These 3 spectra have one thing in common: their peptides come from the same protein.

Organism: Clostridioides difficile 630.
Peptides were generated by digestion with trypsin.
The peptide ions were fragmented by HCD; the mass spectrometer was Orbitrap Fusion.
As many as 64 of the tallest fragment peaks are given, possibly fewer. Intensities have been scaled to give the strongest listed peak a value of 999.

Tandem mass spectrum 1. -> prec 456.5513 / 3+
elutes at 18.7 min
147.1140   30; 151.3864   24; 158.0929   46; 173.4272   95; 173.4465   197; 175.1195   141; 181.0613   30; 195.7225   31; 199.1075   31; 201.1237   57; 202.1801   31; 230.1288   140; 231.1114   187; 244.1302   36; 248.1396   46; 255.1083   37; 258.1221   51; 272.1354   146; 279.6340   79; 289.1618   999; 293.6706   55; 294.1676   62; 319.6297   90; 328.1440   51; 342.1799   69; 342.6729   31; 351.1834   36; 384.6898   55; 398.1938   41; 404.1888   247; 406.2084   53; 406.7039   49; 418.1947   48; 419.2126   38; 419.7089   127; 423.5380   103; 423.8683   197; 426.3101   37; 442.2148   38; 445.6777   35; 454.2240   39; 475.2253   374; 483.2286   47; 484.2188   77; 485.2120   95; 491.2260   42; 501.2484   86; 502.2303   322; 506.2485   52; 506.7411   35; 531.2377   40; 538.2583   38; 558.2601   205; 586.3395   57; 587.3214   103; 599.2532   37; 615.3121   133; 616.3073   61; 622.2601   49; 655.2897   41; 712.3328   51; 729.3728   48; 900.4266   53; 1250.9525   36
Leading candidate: QFKDINM[Oxidation]ADNR
Conf.: very strong
Peak labels: 175.1195 = y1; 289.1618 = y2; 404.1888 = y3; 475.2253 = y4; 622.2601 = y5; 158.0929 = y1-NH3; 272.1354 = y2-NH3; 558.2601 = y5-CH4SO; 258.1221 = b2-H2O; 501.2484 = b4-H2O; 502.2303 = b4-NH3; 615.3121 = b5-NH3; 531.2377 = b9-H2O++; 248.1396 = a2; 244.1302 = internal KD

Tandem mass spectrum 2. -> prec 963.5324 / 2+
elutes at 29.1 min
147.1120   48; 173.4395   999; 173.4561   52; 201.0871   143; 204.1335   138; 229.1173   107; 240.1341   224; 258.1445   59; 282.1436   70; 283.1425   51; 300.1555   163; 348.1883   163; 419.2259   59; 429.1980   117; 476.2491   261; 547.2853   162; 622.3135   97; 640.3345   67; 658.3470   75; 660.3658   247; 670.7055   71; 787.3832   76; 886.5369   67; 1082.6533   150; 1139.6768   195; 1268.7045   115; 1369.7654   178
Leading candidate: EAVEKTEGPVLILAGAGSGK
Conf.: very strong
Peak labels: 147.1120 = y1; 204.1335 = y2; 348.1883 = y4; 419.2259 = y5; 476.2491 = y6; 547.2853 = y7; 660.3658 = y8; 886.5369 = y10; 1082.6533 = y12; 1139.6768 = y13; 1268.7045 = y14; 1369.7654 = y15; 201.0871 = b2; 300.1555 = b3; 429.1980 = b4; 658.3470 = b6; 787.3832 = b7; 282.1436 = b3-H2O; 640.3345 = b6-H2O; 229.1173 = internal VE; 240.1341 = internal EK-H2O; 258.1445 = internal EK

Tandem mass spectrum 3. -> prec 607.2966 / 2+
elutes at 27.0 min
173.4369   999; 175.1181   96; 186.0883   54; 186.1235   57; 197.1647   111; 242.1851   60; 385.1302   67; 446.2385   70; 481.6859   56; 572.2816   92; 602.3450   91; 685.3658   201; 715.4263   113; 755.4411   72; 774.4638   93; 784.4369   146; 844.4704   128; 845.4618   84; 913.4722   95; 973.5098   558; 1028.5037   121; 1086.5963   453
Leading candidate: ANDEVLAYYR
Conf.: very strong
Peak labels: 175.1181 = y1; 572.2816 = y4; 685.3658 = y5; 784.4369 = y6; 913.4722 = y7; 1028.5037 = y8; 186.0883 = b2

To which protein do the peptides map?
ATP-dependent DNA helicase PcrA (pcrA, Q18D66).

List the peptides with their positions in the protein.
EAVEKTEGPVLILAGAGSGK (12-31), QFKDINMADNR (154-164), ANDEVLAYYR (200-209).

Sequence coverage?
The protein has 754 residues and they cover 41 of them (5%).